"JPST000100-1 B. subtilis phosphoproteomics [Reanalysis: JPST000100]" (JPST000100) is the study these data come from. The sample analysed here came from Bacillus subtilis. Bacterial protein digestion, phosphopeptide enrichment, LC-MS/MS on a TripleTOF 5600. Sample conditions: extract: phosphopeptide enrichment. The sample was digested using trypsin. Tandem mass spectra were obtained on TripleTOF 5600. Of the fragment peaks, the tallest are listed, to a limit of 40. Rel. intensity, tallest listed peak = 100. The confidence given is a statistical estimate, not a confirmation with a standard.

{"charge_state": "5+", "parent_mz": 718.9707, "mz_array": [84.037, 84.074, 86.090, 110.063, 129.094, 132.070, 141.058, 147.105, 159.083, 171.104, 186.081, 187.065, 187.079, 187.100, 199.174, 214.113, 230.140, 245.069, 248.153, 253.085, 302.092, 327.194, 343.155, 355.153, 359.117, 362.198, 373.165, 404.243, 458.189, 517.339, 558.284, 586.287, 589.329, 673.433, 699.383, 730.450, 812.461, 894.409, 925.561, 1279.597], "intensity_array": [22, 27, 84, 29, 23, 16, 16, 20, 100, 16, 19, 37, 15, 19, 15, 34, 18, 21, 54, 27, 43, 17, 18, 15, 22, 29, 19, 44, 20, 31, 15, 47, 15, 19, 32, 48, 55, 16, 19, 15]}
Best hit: KDENVLLIGEDVAGGAAVDHLQDDEAWGGVLGVTK
Conf.: 60%
Measured neutral mass: 3589.817 Da
Fragment annotation:
373.17 b3
404.24 y4
458.19 internal-DENV
517.34 y5
586.29 b5
673.43 y7
699.38 b6
730.45 y8
812.46 b7